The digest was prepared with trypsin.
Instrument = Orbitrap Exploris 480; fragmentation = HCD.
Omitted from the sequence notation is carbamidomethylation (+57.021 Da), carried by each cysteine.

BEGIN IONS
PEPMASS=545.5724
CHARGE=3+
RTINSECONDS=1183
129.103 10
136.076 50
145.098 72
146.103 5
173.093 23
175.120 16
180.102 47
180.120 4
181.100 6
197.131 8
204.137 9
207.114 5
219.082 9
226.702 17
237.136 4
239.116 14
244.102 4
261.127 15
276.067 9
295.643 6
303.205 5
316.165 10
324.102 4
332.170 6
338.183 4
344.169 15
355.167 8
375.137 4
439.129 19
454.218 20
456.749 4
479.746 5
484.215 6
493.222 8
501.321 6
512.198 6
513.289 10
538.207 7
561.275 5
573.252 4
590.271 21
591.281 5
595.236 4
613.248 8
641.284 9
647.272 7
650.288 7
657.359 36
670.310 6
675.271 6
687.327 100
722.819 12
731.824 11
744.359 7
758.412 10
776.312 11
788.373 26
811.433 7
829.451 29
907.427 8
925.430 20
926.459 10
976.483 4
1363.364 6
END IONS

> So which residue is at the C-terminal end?
R = arginine.

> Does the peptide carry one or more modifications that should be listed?
No, nothing to report.

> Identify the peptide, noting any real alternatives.
TAYCDVHTPPGCTR (confident)

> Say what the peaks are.
immonium Y 136.076, a2 145.098, a2 isotope 146.103, b2 173.093, y1 175.120, int VH 237.136, int HT 239.116, int CD 276.067, y5^2 295.643, int YC 324.102, int VHT 338.183, y6^2 344.169, int CDV 375.137, int YCD 439.129, y8-H2O^2 454.218, y4 493.222, int CDVH 512.198, y10-H2O^2 561.275, y5-NH3 573.252, y5 590.271, y11-H2O^2 641.284, y11^2 650.288, y6-NH3 670.310, y6 687.327, y12-H2O^2 722.819, y12^2 731.824, y7 788.373, y8-H2O 907.427, y8 925.430

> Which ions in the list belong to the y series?
y1, y4, y5, y6, y7, y8, y11 and y12.